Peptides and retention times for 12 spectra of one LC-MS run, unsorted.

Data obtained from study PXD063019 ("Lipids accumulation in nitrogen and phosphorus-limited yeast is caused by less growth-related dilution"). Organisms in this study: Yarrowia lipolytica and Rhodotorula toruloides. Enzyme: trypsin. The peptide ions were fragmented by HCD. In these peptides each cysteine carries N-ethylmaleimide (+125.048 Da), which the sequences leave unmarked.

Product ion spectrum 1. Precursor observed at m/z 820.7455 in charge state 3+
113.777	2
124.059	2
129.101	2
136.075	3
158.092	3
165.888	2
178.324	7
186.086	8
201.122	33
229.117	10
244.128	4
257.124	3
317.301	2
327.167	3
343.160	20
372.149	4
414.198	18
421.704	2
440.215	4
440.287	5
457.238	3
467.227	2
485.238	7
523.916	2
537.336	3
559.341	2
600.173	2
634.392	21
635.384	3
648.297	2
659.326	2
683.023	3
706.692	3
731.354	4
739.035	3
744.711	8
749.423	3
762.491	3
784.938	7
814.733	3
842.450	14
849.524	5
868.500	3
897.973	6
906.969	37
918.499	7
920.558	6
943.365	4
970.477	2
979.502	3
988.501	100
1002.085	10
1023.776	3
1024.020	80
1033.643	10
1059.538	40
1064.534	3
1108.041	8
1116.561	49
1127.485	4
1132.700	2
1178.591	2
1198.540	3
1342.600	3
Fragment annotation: y4 at 440.287, y5 +P at 537.336, y6 +P at 634.392, y7 +K at 762.491, y8 +S at 849.524, y9 +A at 920.558, y10 +L at 1033.643, y11 +V at 1132.700, y12(2+) +H at 635.384, y13(2+) +C at 749.423, y14(2+) +A at 784.938, y15(2+) +D at 842.450, y16(2+) +E at 906.969, y17(2+) +Y at 988.501, y18(2+) +A at 1024.020, y19(2+) +A at 1059.538, y19(3+) at 706.692, y20(2+) +N at 1116.561, y20(3+) at 744.711, b2 +DI at 229.117, b3 +N at 343.160, b4 +A at 414.198, b5 +A at 485.238, b6 +Y at 648.297, b20(2+) at 1108.041, y1-18 at 129.101, y16-18(2+) at 897.973, y17-18(2+) at 979.502, b5-18 at 467.227, a2 at 201.122, a5 at 457.238, precursor-18(3+) at 814.733, NA-28 internal at 158.092, NA internal at 186.086, NAA internal at 257.124, Y immonium at 136.075
First choice: DINAAYEDACHVLASKPPPPVK, secure
RT (min): 71.3

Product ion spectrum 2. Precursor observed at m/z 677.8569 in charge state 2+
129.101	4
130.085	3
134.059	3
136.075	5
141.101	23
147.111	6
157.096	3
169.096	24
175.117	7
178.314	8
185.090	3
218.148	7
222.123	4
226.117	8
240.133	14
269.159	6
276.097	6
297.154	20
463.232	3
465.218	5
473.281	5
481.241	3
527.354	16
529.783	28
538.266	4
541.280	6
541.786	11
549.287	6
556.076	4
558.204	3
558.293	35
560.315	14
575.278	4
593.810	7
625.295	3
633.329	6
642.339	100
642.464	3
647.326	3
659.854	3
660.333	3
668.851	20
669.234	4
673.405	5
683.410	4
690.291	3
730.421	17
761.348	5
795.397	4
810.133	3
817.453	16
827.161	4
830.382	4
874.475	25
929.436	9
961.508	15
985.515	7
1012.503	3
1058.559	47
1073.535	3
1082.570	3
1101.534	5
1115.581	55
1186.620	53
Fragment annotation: y1 +R at 175.117, y4 +GQI at 473.281, y5 +S at 560.315, y6 +L at 673.405, y7 +G at 730.421, y8 +S at 817.453, y9 +G at 874.475, y10 +S at 961.508, y11 +P at 1058.559, y11(2+) at 529.783, y12 +G at 1115.581, y12(2+) at 558.293, y13 +A at 1186.620, y13(2+) at 593.810, y14(2+) +P at 642.339, b2 +AP at 169.096, b3 +A at 240.133, b4 +G at 297.154, b6 +PS at 481.241, b7 +G at 538.266, b8 +S at 625.295, b10 +GL at 795.397, y12-18(2+) at 549.287, y14-18(2+) at 633.329, b3-18 at 222.123, b6-18 at 463.232, a2 at 141.101, a4 at 269.159, precursor-18(2+) at 668.851, PAG internal at 226.117
First choice: APAGPSGSGLSGQIR, secure
RT (min): 35.1

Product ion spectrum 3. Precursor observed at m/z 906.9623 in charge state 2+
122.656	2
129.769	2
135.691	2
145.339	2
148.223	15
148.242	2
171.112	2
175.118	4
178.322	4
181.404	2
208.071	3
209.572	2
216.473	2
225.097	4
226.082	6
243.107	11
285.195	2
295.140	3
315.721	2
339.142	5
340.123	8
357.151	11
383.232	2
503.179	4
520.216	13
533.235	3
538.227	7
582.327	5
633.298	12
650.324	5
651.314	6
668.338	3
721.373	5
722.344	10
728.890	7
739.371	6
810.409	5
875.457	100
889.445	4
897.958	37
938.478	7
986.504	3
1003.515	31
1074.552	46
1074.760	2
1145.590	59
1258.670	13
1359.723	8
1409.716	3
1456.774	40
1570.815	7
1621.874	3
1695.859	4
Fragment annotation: y1 +R at 175.118, y9 at 875.457, y10 +Q at 1003.515, y11 +A at 1074.552, y12 +A at 1145.590, y13 +L at 1258.670, y14 +T at 1359.723, y15 +P at 1456.774, y15(2+) at 728.890, y16 +N at 1570.815, b2 +QN at 243.107, b3 +N at 357.151, b6 +PTL at 668.338, b7 +A at 739.371, b8 +A at 810.409, b2-18 at 225.097, b2-17 at 226.082, b3-18 at 339.142, b3-17 at 340.123, b5-17 at 538.227, b6-18 at 650.324, b6-17 at 651.314, b7-17 at 722.344, precursor-18(2+) at 897.958, PTLAAQ internal at 582.327
First choice: QNNPTLAAQPGSSATSIR, secure
RT (min): 38.9

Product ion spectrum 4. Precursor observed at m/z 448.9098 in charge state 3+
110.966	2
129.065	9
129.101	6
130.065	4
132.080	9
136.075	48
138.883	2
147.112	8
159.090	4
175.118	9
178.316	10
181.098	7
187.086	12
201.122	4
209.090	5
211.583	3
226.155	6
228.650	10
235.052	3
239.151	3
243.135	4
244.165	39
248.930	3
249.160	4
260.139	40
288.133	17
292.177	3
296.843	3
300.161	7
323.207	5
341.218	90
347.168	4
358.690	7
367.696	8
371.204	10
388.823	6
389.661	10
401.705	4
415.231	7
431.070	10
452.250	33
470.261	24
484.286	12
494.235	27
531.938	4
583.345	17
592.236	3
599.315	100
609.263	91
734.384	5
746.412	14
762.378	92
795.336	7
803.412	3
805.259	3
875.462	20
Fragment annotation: y1 +K at 147.112, y2 +P at 244.165, y3 +P at 341.218, y4 +E at 470.261, y5 +L at 583.345, y5(2+) at 292.177, y6 +Y at 746.412, b3 +VRD at 371.204, b4 +I at 484.286, b5 +D at 599.315, b5(2+) at 300.161, b6 +Y at 762.378, b7 +L at 875.462, y1-18 at 129.101, y2-18 at 226.155, y3-18 at 323.207, y4-18 at 452.250, b2-17 at 239.151, a6 at 734.384, LE internal at 243.135, Y immonium at 136.075
First choice: VRDIDYLEPPK, secure
RT (min): 44.9

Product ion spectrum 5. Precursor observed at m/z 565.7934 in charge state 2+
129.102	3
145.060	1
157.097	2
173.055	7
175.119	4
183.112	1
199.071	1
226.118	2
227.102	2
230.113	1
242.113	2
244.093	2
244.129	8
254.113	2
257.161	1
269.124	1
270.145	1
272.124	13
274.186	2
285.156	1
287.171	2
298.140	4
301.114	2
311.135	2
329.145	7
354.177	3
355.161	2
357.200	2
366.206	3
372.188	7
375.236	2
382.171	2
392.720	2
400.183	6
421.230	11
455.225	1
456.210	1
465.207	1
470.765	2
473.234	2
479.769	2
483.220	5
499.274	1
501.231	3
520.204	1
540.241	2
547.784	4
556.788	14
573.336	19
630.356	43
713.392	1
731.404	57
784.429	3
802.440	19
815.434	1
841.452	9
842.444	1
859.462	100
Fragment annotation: y1 +R at 175.119, y2 +V at 274.186, y3 +T at 375.236, y5 +PT at 573.336, y6 +G at 630.356, y7 +T at 731.404, y7(2+) at 366.206, y8 +A at 802.440, y9 +G at 859.462, y10(2+) +V at 479.769, b2 +DG at 173.055, b3 +V at 272.124, b4 +G at 329.145, b5 +A at 400.183, b6 +T at 501.231, y2-17 at 257.161, y7-18 at 713.392, y7-18(2+) at 357.200, y8-18 at 784.429, y8-18(2+) at 392.720, y9-18 at 841.452, y9-17 at 842.444, y9-18(2+) at 421.230, y10-18(2+) at 470.765, y11-18(2+) at 499.274, b3-18 at 254.113, b4-18 at 311.135, b5-18 at 382.171, b6-18 at 483.220, b7-18 at 540.241, a2 at 145.060, a3 at 244.129, a5 at 372.188, a6 at 473.234, precursor-18(2+) at 556.788, GV-28 internal at 129.102, GV internal at 157.097, GAT internal at 230.113, GVGA internal at 285.156
First choice: DGVGATGPTTVR, secure
RT (min): 27.8

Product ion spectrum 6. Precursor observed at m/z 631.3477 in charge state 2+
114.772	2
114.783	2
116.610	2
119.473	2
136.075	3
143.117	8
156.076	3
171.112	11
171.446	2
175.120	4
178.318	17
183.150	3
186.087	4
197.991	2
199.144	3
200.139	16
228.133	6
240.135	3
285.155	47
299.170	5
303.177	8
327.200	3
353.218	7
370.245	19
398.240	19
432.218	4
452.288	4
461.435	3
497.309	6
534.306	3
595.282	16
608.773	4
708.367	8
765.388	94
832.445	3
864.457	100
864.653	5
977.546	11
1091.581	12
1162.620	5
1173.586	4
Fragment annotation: y1 +R at 175.120, y2 +Q at 303.177, y3 +E at 432.218, y4 +Y at 595.282, y5 +L at 708.367, y6 +G at 765.388, y7 +V at 864.457, y8 +I at 977.546, y9 +N at 1091.581, y10 +A at 1162.620, b2 +VA at 171.112, b3 +N at 285.155, b4 +I at 398.240, b5 +V at 497.309, a2 at 143.117, a4 at 370.245, AN internal at 186.087, NI-28 internal at 200.139, NI internal at 228.133, ANI internal at 299.170, NIV internal at 327.200, Y immonium at 136.075
First choice: VANIVGLYEQR, secure
RT (min): 55.6

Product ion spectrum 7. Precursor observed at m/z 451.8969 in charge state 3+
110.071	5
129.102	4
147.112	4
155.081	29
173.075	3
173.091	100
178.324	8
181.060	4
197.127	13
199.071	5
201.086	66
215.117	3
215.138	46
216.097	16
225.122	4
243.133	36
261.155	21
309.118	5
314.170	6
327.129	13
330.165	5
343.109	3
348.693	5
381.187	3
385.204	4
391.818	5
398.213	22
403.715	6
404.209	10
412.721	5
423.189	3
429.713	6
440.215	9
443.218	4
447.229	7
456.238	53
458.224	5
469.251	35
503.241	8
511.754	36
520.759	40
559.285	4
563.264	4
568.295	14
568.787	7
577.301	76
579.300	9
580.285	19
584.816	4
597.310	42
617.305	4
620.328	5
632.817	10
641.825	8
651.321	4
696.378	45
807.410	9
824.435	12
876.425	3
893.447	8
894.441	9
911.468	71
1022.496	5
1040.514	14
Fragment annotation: y1 +K at 147.112, y2 +N at 261.155, y3 +H at 398.213, y4 +A at 469.251, y5 +Q at 597.310, y6 +V at 696.378, y6(2+) at 348.693, y7 +Q at 824.435, y7(2+) at 412.721, y8 +S at 911.468, y8(2+) at 456.238, y9 +E at 1040.514, y9(2+) at 520.759, y10(2+) +L at 577.301, y10(3+) at 385.204, y11(2+) +E at 641.825, b2 +AE at 201.086, b3 +L at 314.170, y1-18 at 129.102, y3-17 at 381.187, y5-17 at 580.285, y7-17 at 807.410, y7-17(2+) at 404.209, y8-17 at 894.441, y8-18(2+) at 447.229, y9-18 at 1022.496, y9-18(2+) at 511.754, y10-18(2+) at 568.295, y10-17(2+) at 568.787, y11-18(2+) at 632.817, a2 at 173.091, EL-28 internal at 215.138, SQ internal at 216.097, EL-18 internal at 225.122, EL internal at 243.133, LES internal at 330.165, LESQ internal at 458.224, H immonium at 110.071
First choice: AELESQVQAHNK, secure
RT (min): 19.5

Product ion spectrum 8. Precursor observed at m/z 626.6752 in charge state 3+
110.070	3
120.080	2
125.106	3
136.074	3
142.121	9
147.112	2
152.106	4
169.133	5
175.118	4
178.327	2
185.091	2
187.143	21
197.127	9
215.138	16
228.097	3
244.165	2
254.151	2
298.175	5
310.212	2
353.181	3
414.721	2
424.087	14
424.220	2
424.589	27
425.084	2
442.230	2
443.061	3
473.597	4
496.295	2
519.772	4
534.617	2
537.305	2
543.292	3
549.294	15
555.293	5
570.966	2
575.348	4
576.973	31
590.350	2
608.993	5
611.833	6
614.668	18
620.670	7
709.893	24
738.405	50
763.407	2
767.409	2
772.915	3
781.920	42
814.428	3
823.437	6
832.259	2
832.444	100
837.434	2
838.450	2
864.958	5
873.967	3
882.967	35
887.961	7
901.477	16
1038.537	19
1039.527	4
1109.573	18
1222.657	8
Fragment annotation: y1 +R at 175.118, y5 at 575.348, y7 +YY at 901.477, y8 +H at 1038.537, y8(2+) at 519.772, y9 +A at 1109.573, y9(2+) at 555.293, y10 +L at 1222.657, y10(2+) at 611.833, y12(2+) +PV at 709.893, y14(2+) +SG at 781.920, y15(2+) +T at 832.444, y16(2+) +T at 882.967, b2 +LT at 215.138, y14-18(2+) at 772.915, y15-18(2+) at 823.437, y16-18(2+) at 873.967, b2-18 at 197.127, b3-18 at 298.175, b5-18 at 442.230, a2 at 187.143, precursor-18(3+) at 620.670, GPV internal at 254.151, PVL internal at 310.212, H immonium at 110.070, Y immonium at 136.074
First choice: LTTSGPVLAHYYTSLVR, secure
RT (min): 66.5

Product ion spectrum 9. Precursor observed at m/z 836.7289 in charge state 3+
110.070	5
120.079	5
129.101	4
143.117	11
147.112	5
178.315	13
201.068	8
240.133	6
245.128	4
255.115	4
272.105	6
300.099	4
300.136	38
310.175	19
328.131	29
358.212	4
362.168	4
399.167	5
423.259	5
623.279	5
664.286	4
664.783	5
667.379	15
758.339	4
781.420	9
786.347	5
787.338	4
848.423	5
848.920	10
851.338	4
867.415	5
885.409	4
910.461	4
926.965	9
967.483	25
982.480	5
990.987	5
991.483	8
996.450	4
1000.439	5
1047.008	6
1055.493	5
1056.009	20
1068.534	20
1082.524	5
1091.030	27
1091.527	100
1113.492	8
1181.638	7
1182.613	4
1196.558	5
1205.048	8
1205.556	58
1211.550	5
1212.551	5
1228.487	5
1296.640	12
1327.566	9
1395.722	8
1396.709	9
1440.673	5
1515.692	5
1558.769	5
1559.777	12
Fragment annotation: y1 +K at 147.112, y2 +Y at 310.175, y3 +I at 423.259, y5 +PF at 667.379, y6 +N at 781.420, y7 +E at 910.461, y8 +G at 967.483, y9 +T at 1068.534, y10 +L at 1181.638, y11 +D at 1296.640, y12 +V at 1395.722, y13 +Y at 1558.769, y14(2+) +H at 848.423, y17(2+) +EGV at 990.987, y18(2+) +E at 1055.493, y19(2+) +A at 1091.030, y20(2+) +C at 1205.048, b2 +VC at 328.131, b3 +A at 399.167, b10 at 1212.551, b11 +D at 1327.566, b11(2+) at 664.286, y1-18 at 129.101, y17-17(2+) at 982.480, y18-17(2+) at 1047.008, y19-17(2+) at 1082.524, y20-17(2+) at 1196.558, a2 at 300.136, PF internal at 245.128, CA-28 internal at 272.105, CA internal at 300.099, PFI internal at 358.212, H immonium at 110.070, F immonium at 120.079, b11(2+) iso1 at 664.783, y14(2+) iso1 at 848.920, y17(2+) iso1 at 991.483
First choice: VCAEEGVHYVDLTGENPFIYK, secure
RT (min): 76.5

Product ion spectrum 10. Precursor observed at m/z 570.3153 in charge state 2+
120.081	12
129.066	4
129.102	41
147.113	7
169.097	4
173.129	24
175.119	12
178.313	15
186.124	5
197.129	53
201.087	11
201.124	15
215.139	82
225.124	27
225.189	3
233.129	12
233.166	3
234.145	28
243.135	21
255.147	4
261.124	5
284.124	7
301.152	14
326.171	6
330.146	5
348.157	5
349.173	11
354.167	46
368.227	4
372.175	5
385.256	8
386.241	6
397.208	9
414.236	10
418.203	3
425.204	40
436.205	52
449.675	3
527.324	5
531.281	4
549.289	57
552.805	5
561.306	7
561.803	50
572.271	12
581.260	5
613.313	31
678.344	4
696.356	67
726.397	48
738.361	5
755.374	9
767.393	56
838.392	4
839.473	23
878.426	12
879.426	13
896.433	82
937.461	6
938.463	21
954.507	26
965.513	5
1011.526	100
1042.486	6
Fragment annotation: y1 +R at 175.119, y3 +PI at 385.256, y4 +C at 613.313, y5 +L at 726.397, y6 +I at 839.473, y7 +D at 954.507, y8 +G at 1011.526, b2 +KG at 186.124, b3 +D at 301.152, b4 +I at 414.236, b5 +L at 527.324, b6 +C at 755.374, b8 +PI at 965.513, y3-17 at 368.227, b2-17 at 169.097, b3-17 at 284.124, b4-17 at 397.208, b7-17(2+) at 418.203, a4 at 386.241, precursor-18(2+) at 561.306, precursor-17(2+) at 561.803
First choice: KGDILCPIR, secure
Likely interfering peptide: EIEAFLSDSK (2+), giving y1 at 147.113, y2 at 234.145, b2 at 243.135, y3 at 349.173, b3 at 372.175, y4 at 436.205, y5 at 549.289, y6 at 696.356, y7 at 767.393, y8 at 896.433
RT (min): 54.3

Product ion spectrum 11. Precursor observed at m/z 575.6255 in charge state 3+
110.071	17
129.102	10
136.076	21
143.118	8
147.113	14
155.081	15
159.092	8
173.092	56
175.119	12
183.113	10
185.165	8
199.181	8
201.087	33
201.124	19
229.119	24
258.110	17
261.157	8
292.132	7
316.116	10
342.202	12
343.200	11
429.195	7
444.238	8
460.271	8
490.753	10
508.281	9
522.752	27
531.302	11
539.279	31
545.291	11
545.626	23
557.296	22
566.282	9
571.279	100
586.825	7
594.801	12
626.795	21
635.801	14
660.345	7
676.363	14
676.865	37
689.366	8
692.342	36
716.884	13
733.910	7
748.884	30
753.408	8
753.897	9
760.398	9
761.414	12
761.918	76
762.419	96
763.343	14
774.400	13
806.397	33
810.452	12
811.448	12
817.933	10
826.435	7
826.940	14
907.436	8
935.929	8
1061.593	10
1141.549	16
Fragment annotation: y1 +R at 175.119, y6 at 760.398, y7 +M(ox) at 907.436, y8(2+) +H at 522.752, y9 +P at 1141.549, y9(2+) at 571.279, y10(2+) +E at 635.801, y11(2+) +I at 692.342, y12(2+) +I at 748.884, y13(2+) +D at 806.397, b2 +LD at 229.119, b3 +I at 342.202, y8-64(2+) at 490.753, y9-64(2+) at 539.279, y10-18(2+) at 626.795, y11-64(2+) at 660.345, y12-64(2+) at 716.884, y13-64(2+) at 774.400, a2 at 201.124, H immonium at 110.071
First choice: LDIIEPHM(ox)QQESLR, secure
RT (min): 46.5

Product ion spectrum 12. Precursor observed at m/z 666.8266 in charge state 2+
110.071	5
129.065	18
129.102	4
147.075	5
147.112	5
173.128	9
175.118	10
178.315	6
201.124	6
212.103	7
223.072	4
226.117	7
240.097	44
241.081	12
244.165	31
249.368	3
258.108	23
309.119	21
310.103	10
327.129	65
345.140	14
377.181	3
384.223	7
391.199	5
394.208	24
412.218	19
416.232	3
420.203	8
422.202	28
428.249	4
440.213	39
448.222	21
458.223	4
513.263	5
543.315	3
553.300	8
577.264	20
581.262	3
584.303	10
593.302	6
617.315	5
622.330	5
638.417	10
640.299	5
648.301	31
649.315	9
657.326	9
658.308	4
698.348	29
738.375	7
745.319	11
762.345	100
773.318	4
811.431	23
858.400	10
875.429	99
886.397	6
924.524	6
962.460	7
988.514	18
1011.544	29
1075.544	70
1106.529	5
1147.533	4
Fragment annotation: y1 +K at 147.112, y2 +P at 244.165, y3 +M(ox) at 391.199, y4 +G at 448.222, y5 +E at 577.264, y6 +A at 648.301, y7 +N at 762.345, y8 +L at 875.429, y9 +L at 988.514, y10 +S at 1075.544, b2 +EQ at 258.108, b3 +S at 345.140, b4 +L at 458.223, y1-18 at 129.102, y4-64 at 384.223, y5-64 at 513.263, y6-64 at 584.303, y7-64 at 698.348, y7-17 at 745.319, y8-64 at 811.431, y8-17 at 858.400, y10-64 at 1011.544, y11-18(2+) at 593.302, b2-18 at 240.097, b2-17 at 241.081, b3-18 at 327.129, b4-18 at 440.213, b5-18 at 553.300, b7-18 at 738.375, precursor-17(2+) at 658.308, SL-28 internal at 173.128, SL internal at 201.124, SLLN internal at 428.249
First choice: EQSLLNAEGM(ox)PK, secure
RT (min): 37.4